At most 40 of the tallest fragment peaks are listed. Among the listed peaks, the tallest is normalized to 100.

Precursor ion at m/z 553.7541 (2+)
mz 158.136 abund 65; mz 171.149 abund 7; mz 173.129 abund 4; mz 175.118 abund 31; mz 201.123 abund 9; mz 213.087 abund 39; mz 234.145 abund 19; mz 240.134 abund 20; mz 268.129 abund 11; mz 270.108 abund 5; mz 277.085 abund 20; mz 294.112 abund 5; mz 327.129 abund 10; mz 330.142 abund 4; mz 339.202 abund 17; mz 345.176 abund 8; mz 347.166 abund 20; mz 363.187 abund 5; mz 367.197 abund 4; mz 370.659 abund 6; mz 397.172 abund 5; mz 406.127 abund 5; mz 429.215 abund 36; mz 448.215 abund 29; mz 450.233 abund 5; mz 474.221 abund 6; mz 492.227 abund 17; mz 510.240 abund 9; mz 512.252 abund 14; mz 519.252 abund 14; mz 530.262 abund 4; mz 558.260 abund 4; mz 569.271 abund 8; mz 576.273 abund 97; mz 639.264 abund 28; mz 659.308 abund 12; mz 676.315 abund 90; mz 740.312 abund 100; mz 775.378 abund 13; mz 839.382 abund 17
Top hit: [Gln->pyro-Glu]-QGVVTM[Oxidation]EESK
Confidence in the match: 99%
Modified residues: cyclisation to pyroglutamate on the N-terminus and oxidation on M6 | Chemical formula: C45H75N11O19S | Calculated mass: 1105.4961 Da | Error: -2.3 ppm | Cleavages seen: 6 of 9 | Protein: Uncharacterized protein (CHLRE_07g339150v5, A8ITH8) | Species: Chlamydomonas reinhardtii | Observed mass: 1105.494 Da
Assignments: y2 at 234.145; y3 at 363.187; y4 at 492.227; y5 at 639.264; y6 at 740.312; y6(2+) at 370.659; y7 at 839.382; b3 at 268.129; b4 at 367.197; y3-H2O at 345.176; y4-H2O at 474.221; y6-CH4SO at 676.315; y7-CH4SO at 775.378; b5-H2O at 450.233; a3 at 240.134; a4 at 339.202; int(M[Oxidation]EE) at 406.127

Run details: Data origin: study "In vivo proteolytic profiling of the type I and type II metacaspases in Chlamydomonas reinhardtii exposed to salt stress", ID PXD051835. The specimen is from Chlamydomonas reinhardtii. Protease: trypsin. Note that the instrument was Q Exactive HF.